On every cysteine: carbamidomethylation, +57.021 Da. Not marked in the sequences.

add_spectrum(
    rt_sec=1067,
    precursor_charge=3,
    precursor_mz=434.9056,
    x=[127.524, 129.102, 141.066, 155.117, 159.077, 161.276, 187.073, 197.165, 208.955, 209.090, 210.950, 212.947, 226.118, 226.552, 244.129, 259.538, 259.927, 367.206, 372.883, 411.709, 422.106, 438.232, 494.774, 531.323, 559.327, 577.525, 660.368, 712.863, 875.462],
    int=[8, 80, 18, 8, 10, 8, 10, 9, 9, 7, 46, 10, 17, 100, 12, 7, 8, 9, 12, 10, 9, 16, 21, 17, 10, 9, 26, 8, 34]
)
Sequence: ADKISQELRDK, high
Modifications: none; Formula: C54H95N17O20; Precursor mass error: +0.8 ppm; Bond coverage: 5 of 10; Neutral mass: 1301.695 Da
Interpreted peaks:
m/z 129.102: y1-H2O
m/z 159.077: a2
m/z 187.073: b2
m/z 244.129: y2-H2O
m/z 372.883: y9+++
m/z 438.232: y7++
m/z 494.774: y8++
m/z 531.323: y4
m/z 660.368: y5
m/z 875.462: y7

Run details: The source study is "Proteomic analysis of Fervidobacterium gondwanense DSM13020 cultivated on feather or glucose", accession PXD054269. The sample was prepared from Fervidobacterium gondwanense DSM 13020. Conditions of this sample: strain: DSM 13020; genome: CP126501. Proteins were proteolysed with trypsin. Data were collected on Orbitrap Exploris 480.